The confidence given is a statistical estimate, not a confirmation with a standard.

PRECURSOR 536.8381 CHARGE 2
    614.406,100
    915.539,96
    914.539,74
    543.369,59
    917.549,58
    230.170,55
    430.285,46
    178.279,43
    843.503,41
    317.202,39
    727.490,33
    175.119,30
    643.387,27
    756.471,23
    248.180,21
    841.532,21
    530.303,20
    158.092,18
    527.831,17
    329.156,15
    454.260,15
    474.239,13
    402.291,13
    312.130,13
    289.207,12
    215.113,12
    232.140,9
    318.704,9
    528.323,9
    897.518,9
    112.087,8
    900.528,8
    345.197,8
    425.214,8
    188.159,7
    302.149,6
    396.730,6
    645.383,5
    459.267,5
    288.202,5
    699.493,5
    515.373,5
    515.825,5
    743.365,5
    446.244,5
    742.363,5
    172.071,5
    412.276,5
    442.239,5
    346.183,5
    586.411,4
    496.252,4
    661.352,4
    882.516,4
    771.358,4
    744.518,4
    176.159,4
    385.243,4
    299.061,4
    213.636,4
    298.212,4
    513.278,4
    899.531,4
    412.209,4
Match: (+229.16)-SIIALNGR [firm]
Elemental formula: C44[13C]4H86N13[15N]O13; Calculated mass: 1071.6603 Da; Error: +1.2 ppm; Cleavages seen: 7 of 7; Cleavage: one end was not made by the enzyme; Residues the ladder does not order: none
Peak annotations:
imm. R-NH3 112.087
y1-NH3 158.092
int NG 172.071
y1 175.119
y2-NH3 215.113
tag ion 230.170
y2 232.140
a1 289.207
int IIA 298.212
b1 317.202
y3-NH3 329.156
y3 346.183
a2 402.291
b2-H2O 412.276
b2 430.285
y4-NH3 442.239
y4 459.267
y5-NH3 513.278
a3 515.373
parent-H2O^2+ 527.831
parent-NH3^2+ 528.323
y5 530.303
b3 543.369
a4 586.411
b4 614.406
y6 643.387
a5 699.493
b5 727.490
y7 756.471
b6 841.532

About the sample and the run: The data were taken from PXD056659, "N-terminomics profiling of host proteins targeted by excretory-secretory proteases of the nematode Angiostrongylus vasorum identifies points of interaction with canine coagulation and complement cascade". Species in the dataset: Canis lupus familiaris and Angiostrongylus vasorum. The sample: material: serum; health: healthy; tmt channels: Angiostrongylus vasorum ESP-treated and PBS control, 5 dogs each; extract: post-polymer N-terminal peptides (TAILS). Digest: trypsin. The mass spectrometer used was Orbitrap Fusion Lumos, with HCD as the fragmentation method.